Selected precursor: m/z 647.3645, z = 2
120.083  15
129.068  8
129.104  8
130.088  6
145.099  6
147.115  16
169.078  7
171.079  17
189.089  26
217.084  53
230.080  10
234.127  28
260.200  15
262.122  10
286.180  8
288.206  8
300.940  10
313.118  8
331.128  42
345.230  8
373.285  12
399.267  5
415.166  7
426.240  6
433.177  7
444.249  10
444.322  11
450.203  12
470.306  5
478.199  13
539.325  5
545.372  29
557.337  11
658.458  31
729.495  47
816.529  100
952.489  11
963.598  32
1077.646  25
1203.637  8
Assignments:
147.115 y1
260.200 y2
373.285 y3
444.322 y4
545.372 y5
658.458 y6
729.495 y7
816.529 y8
963.598 y9
1077.646 y10
539.325 y10(2+)
217.084 b2
331.128 b3
478.199 b4
129.104 y1-H2O
130.088 y1-NH3
313.118 b3-H2O
189.089 a2
450.203 a4
230.080 int(DN)
234.127 int(NF-CO)
262.122 int(NF)
286.180 int(AIT)
399.267 int(ITAL)
120.083 imm(F)
Proposed peptide: TDNFSAITALLK
Confidence: 0.99
Close rivals: -
Mods: none | Calculated monoisotopic mass: 1292.6976 Da | Precursor error: +13.0 ppm | Matched intensity: 82% | Bond coverage: 10 of 11 | Protein: dextransucrase (KIJ07_01180, A0ABS7V231) | Protein's organism: Leuconostoc gelidum | Observed mass: 1292.714 Da | Residues the ladder does not order: T1-D2

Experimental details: Conditions of this sample: material: bacterial cells; medium: meat simulation medium; time: exponential growth phase. Cleaved with trypsin. The mass spectrometer used was Q Exactive HF-X, with HCD as the fragmentation method.